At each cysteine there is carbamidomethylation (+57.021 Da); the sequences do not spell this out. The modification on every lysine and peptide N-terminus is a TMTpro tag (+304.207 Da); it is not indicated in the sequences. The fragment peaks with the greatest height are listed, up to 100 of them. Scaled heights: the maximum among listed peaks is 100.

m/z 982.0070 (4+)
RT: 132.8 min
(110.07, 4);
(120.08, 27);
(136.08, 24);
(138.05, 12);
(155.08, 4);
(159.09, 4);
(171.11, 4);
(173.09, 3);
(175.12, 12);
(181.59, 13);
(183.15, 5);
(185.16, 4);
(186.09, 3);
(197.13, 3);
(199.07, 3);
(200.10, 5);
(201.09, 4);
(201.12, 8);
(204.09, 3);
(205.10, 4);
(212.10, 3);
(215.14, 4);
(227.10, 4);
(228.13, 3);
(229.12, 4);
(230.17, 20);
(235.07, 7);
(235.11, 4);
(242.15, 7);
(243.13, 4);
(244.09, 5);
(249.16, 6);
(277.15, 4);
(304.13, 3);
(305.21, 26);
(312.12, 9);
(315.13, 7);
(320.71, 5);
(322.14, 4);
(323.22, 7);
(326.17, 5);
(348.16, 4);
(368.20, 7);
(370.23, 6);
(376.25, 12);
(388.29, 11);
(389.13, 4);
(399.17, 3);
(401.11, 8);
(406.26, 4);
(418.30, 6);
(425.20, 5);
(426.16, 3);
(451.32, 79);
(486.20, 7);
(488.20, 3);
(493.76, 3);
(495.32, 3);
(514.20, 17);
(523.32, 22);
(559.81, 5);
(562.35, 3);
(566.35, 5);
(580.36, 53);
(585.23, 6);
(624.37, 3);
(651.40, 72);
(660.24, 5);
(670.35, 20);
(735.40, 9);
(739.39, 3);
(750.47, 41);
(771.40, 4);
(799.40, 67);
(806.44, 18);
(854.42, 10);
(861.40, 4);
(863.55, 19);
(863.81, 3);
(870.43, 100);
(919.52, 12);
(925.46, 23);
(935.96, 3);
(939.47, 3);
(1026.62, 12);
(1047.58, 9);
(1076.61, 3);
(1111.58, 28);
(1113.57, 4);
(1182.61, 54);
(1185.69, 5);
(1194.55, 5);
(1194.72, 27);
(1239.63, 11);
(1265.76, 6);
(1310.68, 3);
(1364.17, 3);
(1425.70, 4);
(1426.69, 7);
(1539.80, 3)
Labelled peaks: {"120.08": "imm(F)", "136.08": "imm(Y)", "171.11": "int IG", "173.09": "int EA-CO", "186.09": "int GQ", "200.10": "int QA", "201.09": "int EA", "201.12": "int IS", "205.10": "int FG", "229.12": "int DI", "235.07": "int SM[Oxidation]", "235.11": "int AY", "242.15": "int LQ", "244.09": "int GAD", "249.16": "int YL-CO", "277.15": "int YL", "304.13": "int YSA-H2O", "305.21": "whole tag", "315.13": "int AGAD", "322.14": "int YSA", "348.16": "int ISM[Oxidation]", "376.25": "b_1", "451.32": "y_1", "495.32": "a_2", "523.32": "b_2", "562.35": "y_2-H2O", "580.36": "y_2", "651.40": "y_3", "670.35": "b_3", "735.40": "b_4-CH4SO", "750.47": "y_4", "771.40": "a_4", "799.40": "b_4", "806.44": "b_5-CH4SO", "863.55": "y_5", "870.43": "b_5", "919.52": "b_6-CH4SO", "1026.62": "y_6", "1047.58": "b_7-CH4SO", "1111.58": "b_7", "1182.61": "b_8", "1239.63": "b_9", "1310.68": "b_10", "1425.70": "b_11"}
Ranking:
* AFM[Oxidation]EALQAGADISM[Oxidation]IGQFGVGFYSAYLVAEK (confident)
Modifications: oxidation on M3 and oxidation on M14 | Formula: C167[13C]14H276N36[15N]4O52S2 | Neutral mass: 3923.999 Da | Order not fixed by the main ion series: L6-Q7, I12-A25

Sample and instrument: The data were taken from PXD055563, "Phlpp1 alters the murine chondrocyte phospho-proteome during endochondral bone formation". Material from Mus musculus was analysed. Conditions of this sample: material: chondrocytes; extract: total protein (unenriched); fraction: 03. Proteolysis was carried out with trypsin. MS/MS acquired on Orbitrap Fusion Lumos.